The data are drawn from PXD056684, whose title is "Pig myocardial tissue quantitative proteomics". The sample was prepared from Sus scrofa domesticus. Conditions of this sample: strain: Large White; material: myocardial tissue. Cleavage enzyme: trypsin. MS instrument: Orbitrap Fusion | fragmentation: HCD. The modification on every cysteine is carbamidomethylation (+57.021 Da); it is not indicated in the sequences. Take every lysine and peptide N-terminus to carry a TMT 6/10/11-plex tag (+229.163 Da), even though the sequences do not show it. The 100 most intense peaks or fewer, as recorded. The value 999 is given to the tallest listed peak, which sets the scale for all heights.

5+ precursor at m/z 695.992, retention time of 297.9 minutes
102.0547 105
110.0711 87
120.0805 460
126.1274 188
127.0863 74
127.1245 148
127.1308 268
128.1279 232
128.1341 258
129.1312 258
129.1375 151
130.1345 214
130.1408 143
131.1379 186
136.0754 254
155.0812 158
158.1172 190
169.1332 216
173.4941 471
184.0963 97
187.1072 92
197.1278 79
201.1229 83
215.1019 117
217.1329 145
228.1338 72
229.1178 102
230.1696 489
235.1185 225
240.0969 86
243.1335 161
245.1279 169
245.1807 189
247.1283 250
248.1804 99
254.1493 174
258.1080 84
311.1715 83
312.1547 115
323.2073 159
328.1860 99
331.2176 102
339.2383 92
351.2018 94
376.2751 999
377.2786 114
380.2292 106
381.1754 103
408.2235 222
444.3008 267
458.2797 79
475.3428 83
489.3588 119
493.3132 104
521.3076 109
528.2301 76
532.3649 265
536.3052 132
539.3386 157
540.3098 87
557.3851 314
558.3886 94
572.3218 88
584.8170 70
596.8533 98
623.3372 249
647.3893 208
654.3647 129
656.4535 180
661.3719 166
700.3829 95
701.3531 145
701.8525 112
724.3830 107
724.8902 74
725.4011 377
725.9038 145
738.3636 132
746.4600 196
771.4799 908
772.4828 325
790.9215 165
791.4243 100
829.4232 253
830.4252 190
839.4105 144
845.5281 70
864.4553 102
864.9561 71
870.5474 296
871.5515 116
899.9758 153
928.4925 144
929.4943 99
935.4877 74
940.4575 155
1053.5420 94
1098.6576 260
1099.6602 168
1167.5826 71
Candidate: TIIVDVLDVPGPVGIPFLPHNLTTDSCK 99%
Modifications: only the fixed ones
Formula: C153[13C]8H261N35[15N]2O45S
Calculated mass: 3474.9202 Da
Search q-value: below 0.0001
Measured neutral mass: 3474.924 Da
Labelled peaks: Imm-H at 110.0711, Imm-F at 120.0805, reporter ion at 126.1274, reporter ion at 127.1245, reporter ion at 127.1308, reporter ion at 128.1279, reporter ion at 128.1341, reporter ion at 129.1312, reporter ion at 129.1375, reporter ion at 130.1345, reporter ion at 130.1408, reporter ion at 131.1379, intact tag at 230.1696, int(VPG) at 254.1493, int(GPVG) at 311.1715, int(DVP) at 312.1547, int(IVD) at 328.1860, b1 at 331.2176, int(VPGP) at 351.2018, y1 at 376.2751, y1 iso1 at 377.2786, int(PGPVG) at 408.2235, b2 at 444.3008, int(PGPVGI) at 521.3076, y2 at 536.3052, b3 at 557.3851, b3 iso1 at 558.3886, y3 at 623.3372, b4 at 656.4535, y10^2 at 701.3531, y10^2 iso1 at 701.8525, y4 at 738.3636, b5 at 771.4799, b5 iso1 at 772.4828, y5 at 839.4105, b6 at 870.5474, b6 iso1 at 871.5515, y6 at 940.4575, y7 at 1053.5420, b8 at 1098.6576, b8 iso1 at 1099.6602, y8 at 1167.5826